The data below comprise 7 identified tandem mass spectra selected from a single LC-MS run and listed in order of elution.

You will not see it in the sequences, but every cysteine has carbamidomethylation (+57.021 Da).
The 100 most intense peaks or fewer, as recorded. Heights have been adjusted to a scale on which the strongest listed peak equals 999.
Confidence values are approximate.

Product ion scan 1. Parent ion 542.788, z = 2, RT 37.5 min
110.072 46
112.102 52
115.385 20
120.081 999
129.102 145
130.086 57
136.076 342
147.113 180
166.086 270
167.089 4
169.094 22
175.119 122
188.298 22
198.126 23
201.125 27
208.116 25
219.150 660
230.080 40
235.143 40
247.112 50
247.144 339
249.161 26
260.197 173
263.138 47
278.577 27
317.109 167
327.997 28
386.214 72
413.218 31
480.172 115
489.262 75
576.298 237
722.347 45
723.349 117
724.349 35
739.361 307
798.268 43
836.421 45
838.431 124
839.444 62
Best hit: VFVYSGGDIK [99%]
Formula: C51H77N11O15; Explained intensity: 74%; From protein: Peptidase T (pepT, S5ZNZ6); Observed mass: 1083.561 Da
Ions assigned: 147.113 y1+ | 260.197 y2+ | 489.262 y5+ | 576.298 y6+ | 739.361 y7+ | 838.431 y8+ | 247.144 b2+ | 129.102 y1-H2O+ | 130.086 y1-NH3+ | 219.150 a2+ | 235.143 int(VY-CO) | 263.138 int(VY) | 317.109 int(SGGD) | 120.081 immonium F | 136.076 immonium Y

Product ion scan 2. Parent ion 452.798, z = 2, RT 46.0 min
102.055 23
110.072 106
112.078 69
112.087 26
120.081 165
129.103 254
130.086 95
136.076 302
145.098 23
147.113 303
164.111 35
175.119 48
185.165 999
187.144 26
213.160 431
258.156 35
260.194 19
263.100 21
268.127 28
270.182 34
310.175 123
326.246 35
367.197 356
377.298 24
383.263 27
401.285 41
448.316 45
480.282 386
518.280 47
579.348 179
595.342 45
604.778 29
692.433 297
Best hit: LVIVIGYK [99%]
Formula: C45H77N9O10; Explained intensity: 82%; From protein: Aminotransferase (TPE_1960, S6A8U4); Observed mass: 903.581 Da
Ions assigned: 147.113 y1+ | 310.175 y2+ | 367.197 y3+ | 480.282 y4+ | 579.348 y5+ | 692.433 y6+ | 213.160 b2+ | 326.246 b3+ | 129.103 y1-H2O+ | 130.086 y1-NH3+ | 185.165 a2+ | 270.182 int(VIG) | 383.263 int(IVIG) | 136.076 immonium Y

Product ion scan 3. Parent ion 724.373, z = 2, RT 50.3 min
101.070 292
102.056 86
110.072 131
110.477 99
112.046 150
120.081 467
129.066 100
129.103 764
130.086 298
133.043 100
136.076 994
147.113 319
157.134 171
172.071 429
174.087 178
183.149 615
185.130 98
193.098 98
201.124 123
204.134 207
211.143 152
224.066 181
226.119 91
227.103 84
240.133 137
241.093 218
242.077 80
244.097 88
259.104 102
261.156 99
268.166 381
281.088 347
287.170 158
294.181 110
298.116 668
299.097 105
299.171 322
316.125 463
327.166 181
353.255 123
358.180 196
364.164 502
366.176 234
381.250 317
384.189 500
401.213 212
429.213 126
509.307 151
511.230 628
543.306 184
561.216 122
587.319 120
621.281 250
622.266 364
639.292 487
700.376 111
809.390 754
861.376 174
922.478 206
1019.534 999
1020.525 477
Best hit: NGSGLPIGIQFCGK [99%]
Formula: C63H102N18O19S; Explained intensity: 63%; From protein: Glutamyl-tRNA(Gln) amidotransferase subunit A (gatA, S6A3M9); Observed mass: 1446.731 Da
Ions assigned: 147.113 y1+ | 204.134 y2+ | 364.164 y3+ | 511.230 y4+ | 639.292 y5+ | 809.390 y7+ | 922.478 y8+ | 1019.534 y9+ | 172.071 b2+ | 259.104 b3+ | 316.125 b4+ | 429.213 b5+ | 129.103 y1-H2O+ | 130.086 y1-NH3+ | 622.266 y5-NH3+ | 241.093 b3-H2O+ | 242.077 b3-NH3+ | 298.116 b4-H2O+ | 299.097 b4-NH3+ | 401.213 a5+ | 183.149 int(LP-CO) | 211.143 int(LP) | 268.166 int(GLP) | 299.171 int(GIQ) | 381.250 int(GLPI) | 509.307 int(PIGIQ) | 101.070 immonium Q | 120.081 immonium F | 133.043 immonium C(cam)

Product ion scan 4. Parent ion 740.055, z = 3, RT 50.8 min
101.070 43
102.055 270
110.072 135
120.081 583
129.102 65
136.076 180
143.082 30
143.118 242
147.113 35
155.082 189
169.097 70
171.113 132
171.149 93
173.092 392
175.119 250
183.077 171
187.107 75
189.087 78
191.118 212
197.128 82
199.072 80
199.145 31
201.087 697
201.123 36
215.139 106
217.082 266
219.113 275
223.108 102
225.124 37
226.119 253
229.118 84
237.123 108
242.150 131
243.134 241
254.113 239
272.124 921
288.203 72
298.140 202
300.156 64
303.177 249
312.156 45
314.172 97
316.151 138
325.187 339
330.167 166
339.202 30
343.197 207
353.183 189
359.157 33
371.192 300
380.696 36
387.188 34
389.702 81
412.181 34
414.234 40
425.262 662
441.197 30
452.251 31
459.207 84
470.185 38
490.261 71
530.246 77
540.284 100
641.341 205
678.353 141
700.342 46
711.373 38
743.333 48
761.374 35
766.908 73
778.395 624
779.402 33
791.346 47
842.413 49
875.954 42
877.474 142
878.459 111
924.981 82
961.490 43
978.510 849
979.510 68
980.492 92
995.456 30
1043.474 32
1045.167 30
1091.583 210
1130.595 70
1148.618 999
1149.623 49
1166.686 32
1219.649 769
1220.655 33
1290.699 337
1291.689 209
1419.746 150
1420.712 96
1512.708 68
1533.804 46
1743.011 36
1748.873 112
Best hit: EAAVVSELEAAGITVHTDHIR [99%]
Formula: C95H156N28O33; Explained intensity: 73%; From protein: (Fe-S)-binding protein (TPE_1246, S6A3P0); Observed mass: 2217.143 Da
Ions assigned: 175.119 y1+ | 288.203 y2+ | 425.262 y3+ | 540.284 y4+ | 641.341 y5+ | 778.395 y6+ | 389.702 y6++ | 877.474 y7+ | 978.510 y8+ | 1091.583 y9+ | 1148.618 y10+ | 1219.649 y11+ | 1290.699 y12+ | 1419.746 y13+ | 766.908 y14++ | 1748.873 y16+ | 201.087 b2+ | 272.124 b3+ | 371.192 b4+ | 761.374 y6-NH3+ | 380.696 y6-H2O++ | 961.490 y8-NH3+ | 1130.595 y10-H2O+ | 183.077 b2-H2O+ | 254.113 b3-H2O+ | 353.183 b4-H2O+ | 452.251 b5-H2O+ | 102.055 a1+ | 173.092 a2+ | 343.197 a4+ | 143.082 int(AA) | 143.118 int(AV-CO) | 169.097 int(VS-H2O) | 171.113 int(AV) | 171.149 int(VV-CO) | 187.107 int(VS) | 189.087 int(SE-CO) | 197.128 int(IT-H2O) | 199.072 int(SE-H2O) | 199.145 int(VV) | 201.123 int(TV) | 215.139 int(IT) | 217.082 int(SE) | 225.124 int(EL-H2O) | 242.150 int(AAV) | 243.134 int(EL) | 298.140 int(VSE-H2O) | 312.156 int(SEL-H2O) | 314.172 int(LEA) | 316.151 int(VSE) | 330.167 int(SEL) | 459.207 int(SELE) | 110.072 immonium H | 779.402 y6+ M+1 | 979.510 y8+ M+1 | 1149.623 y10+ M+1 | 1220.655 y11+ M+1

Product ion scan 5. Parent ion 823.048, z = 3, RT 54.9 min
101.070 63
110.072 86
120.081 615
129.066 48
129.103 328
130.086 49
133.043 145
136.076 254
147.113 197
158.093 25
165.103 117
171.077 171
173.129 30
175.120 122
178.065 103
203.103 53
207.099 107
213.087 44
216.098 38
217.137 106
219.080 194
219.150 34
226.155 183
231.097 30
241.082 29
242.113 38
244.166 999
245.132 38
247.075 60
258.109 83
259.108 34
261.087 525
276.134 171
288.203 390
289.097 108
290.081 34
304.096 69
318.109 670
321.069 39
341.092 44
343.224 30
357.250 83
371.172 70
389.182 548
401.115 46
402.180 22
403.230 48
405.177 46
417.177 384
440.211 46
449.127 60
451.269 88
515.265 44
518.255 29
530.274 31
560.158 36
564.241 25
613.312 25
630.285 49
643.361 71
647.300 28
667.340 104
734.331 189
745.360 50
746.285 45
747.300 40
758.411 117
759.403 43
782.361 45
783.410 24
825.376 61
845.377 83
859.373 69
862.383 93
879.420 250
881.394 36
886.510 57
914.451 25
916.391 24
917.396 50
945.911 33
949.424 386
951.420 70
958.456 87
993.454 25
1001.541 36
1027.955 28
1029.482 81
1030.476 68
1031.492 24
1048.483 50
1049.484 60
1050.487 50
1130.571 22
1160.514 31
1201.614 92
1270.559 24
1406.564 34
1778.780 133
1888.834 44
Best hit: DMGAAYHIGIMTGTVSQSEDDLR [99%]
Formula: C102H163N29O38S2; Explained intensity: 23%; From protein: Lipoprotein (TPE_2481, S6A1W7); Observed mass: 2466.122 Da
Ions assigned: 175.120 y1+ | 288.203 y2+ | 403.230 y3+ | 518.255 y4+ | 647.300 y5+ | 734.331 y6+ | 862.383 y7+ | 949.424 y8+ | 1048.483 y9+ | 247.075 b2+ | 304.096 b3+ | 746.285 b7+ | 859.373 b8+ | 916.391 b9+ | 1029.482 b10+ | 1160.514 b11+ | 158.093 y1-NH3+ | 845.377 y7-NH3+ | 219.080 a2+ | 101.070 immonium Q | 110.072 immonium H | 136.076 immonium Y | 1049.484 y9+ M+1 | 1050.487 y9+ M+2

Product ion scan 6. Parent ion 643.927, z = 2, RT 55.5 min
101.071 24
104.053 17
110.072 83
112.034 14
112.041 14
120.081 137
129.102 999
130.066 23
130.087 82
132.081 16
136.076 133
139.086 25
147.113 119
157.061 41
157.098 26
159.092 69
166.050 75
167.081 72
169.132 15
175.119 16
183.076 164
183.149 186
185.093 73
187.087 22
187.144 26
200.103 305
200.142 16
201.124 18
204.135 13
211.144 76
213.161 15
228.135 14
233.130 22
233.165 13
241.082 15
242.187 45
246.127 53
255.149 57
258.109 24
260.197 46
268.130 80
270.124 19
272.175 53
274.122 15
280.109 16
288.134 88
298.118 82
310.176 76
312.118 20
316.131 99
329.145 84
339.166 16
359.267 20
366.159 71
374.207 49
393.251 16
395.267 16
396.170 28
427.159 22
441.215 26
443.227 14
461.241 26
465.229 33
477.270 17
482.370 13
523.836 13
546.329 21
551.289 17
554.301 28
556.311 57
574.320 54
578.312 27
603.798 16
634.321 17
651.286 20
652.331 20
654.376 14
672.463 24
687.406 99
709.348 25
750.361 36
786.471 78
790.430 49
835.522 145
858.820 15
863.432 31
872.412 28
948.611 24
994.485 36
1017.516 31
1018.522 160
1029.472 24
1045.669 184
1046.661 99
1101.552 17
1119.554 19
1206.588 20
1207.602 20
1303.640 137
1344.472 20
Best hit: IKPIYSLIVLK [90%]
Formula: C64H111N13O14; Explained intensity: 31%; From protein: Thioredoxin domain-containing protein (TPE_2389, S6A1R6); Observed mass: 1285.839 Da
Ions assigned: 147.113 y1+ | 260.197 y2+ | 359.267 y3+ | 672.463 y6+ | 835.522 y7+ | 948.611 y8+ | 1045.669 y9+ | 242.187 b2+ | 129.102 y1-H2O+ | 130.087 y1-NH3+ | 136.076 immonium Y
Looks chimeric with: AQEWIPSTPMHVLMYK, 3+, precursor 644.33. Ions: 200.103 b2+ | 310.176 y2+ | 329.145 b3+ | 441.215 y3+ | 554.301 y4+ | 790.430 y6+ | 1018.522 y8+

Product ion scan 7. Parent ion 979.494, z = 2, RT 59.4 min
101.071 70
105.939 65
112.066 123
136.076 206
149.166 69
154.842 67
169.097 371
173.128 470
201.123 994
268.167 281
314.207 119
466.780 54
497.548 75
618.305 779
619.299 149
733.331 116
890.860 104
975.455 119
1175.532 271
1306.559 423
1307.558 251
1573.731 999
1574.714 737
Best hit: TVIAPAVMAELEDSPCVR [90%]
Formula: C83H140N22O28S2; Explained intensity: 75%; From protein: Hydrogenase, Fe-only (TPE_0919, S5ZTE2); Observed mass: 1956.973 Da
Ions assigned: 618.305 y5+ | 733.331 y6+ | 975.455 y8+ | 1175.532 y10+ | 1306.559 y11+ | 1573.731 y14+ | 201.123 b2+ | 314.207 b3+ | 173.128 a2+ | 169.097 int(AP) | 268.167 int(PAV) | 1307.558 y11+ M+1

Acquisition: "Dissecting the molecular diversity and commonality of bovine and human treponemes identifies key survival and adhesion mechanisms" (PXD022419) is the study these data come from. Comparative genomics of bovine digital dermatitis treponemes, human treponemes and a bovine gastrointestinal treponeme, supported by shotgun proteomics of the sequenced strains grown in routine culture. Proteomes were used to confirm expression of genes unique to bovine strains, such as the phosphate utilisation cluster and the mannuronic acid sugar pathway. Sample details: organism: Treponema pedis; material: cell pellet. The protease used was trypsin. Mass spectrometer: Q Exactive.